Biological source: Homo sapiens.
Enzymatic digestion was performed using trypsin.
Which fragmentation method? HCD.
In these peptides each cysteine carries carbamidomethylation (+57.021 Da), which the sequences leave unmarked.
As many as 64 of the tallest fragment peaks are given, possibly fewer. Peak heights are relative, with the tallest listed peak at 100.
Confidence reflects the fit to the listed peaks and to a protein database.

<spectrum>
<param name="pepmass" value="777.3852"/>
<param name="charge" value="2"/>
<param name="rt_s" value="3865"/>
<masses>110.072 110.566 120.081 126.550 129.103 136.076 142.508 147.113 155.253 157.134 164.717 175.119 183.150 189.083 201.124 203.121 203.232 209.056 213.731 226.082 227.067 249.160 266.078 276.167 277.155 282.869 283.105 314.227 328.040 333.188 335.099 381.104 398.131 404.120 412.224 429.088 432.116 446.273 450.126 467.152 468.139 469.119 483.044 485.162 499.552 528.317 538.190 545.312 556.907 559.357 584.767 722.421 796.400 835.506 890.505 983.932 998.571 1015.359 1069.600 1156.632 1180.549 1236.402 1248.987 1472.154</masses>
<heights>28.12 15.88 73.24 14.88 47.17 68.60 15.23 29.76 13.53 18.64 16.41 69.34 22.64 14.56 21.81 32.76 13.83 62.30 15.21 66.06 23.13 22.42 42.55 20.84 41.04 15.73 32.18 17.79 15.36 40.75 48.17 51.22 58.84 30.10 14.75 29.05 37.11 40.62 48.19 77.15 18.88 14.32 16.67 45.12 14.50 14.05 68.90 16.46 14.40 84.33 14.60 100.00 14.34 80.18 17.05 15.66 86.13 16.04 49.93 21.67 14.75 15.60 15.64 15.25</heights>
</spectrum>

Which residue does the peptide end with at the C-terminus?
Arginine, i.e. R.

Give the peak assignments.
- 136.076: imm Y
- 175.119: y_1
- 201.124: internal LS
- 209.056: b_2-NH3
- 226.082: b_2
- 249.160: internal YL-CO
- 266.078: b_3-NH3
- 277.155: internal YL
- 283.105: b_3
- 333.188: y_3
- 381.104: b_4-NH3
- 398.131: b_4
- 446.273: y_4
- 467.152: b_5-H2O
- 468.139: b_5-NH3
- 485.162: b_5
- 538.190: b_6-H2O
- 559.357: y_5
- 722.421: y_6
- 835.506: y_7
- 998.571: y_8
- 1069.600: y_9
- 1156.632: y_10

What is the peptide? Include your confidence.
(pyro)-QNGDSAYLYLLSAR (prob. 0.99)

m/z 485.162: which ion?
m/z 485.162 represents b_5, namely the first 5 residues (QNGDS), charge 1+.